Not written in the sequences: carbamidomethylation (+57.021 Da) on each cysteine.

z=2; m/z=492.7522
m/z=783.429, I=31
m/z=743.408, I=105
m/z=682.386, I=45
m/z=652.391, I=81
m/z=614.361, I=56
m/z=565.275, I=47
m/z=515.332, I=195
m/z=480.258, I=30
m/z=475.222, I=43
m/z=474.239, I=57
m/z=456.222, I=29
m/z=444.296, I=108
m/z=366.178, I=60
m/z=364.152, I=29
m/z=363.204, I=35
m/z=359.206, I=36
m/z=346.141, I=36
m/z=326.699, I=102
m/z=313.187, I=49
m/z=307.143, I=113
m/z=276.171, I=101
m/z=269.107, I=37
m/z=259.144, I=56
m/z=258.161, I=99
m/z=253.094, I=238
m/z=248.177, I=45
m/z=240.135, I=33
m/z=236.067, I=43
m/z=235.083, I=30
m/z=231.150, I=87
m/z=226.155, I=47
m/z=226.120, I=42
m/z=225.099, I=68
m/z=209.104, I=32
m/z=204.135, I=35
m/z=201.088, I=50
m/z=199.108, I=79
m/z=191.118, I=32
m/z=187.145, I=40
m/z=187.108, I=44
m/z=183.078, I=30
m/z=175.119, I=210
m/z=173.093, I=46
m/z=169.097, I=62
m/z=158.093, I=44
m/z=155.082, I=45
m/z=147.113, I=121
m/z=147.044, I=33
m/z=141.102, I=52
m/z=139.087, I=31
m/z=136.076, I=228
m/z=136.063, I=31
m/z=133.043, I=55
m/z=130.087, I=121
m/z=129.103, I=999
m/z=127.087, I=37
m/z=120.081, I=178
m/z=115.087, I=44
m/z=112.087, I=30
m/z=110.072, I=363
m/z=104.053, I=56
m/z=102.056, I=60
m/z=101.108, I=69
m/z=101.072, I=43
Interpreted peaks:
* 147.11 = y1
* 307.14 = y2
* 253.09 = b2
* 366.18 = b3
* 565.28 = b5
* 129.10 = y1-H2O
* 130.09 = y1-NH3
* 474.24 = y4-NH3
* 235.08 = b2-H2O
* 225.10 = a2
* 313.19 = internal LQA
* 101.07 = immonium Q
* 101.11 = immonium K
* 110.07 = immonium H
* 133.04 = immonium C(cam)
Assignment: DHLQALCK, 0.99
Modifications: only the fixed ones; Explained intensity: 44%; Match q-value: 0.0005; From protein: ATP-dependent RNA helicase mak-5 (mak-5, Q7RZH4); Location: 305-312; Taxon: Neurospora crassa; Observed mass: 983.490 Da; Order not fixed by the main ion series: D1-H2, Q4-A5

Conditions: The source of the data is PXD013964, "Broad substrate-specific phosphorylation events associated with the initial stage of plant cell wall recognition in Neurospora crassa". Biological source: Neurospora crassa. The sample: strain: FGSC 2489; genotype: wild type; medium: Vogel's salts, pre-grown on 2% sucrose; treatment: D-xylose; dose: 2 mM; time: 2 minute. The peptides result from digestion with trypsin. MS instrument: Q Exactive.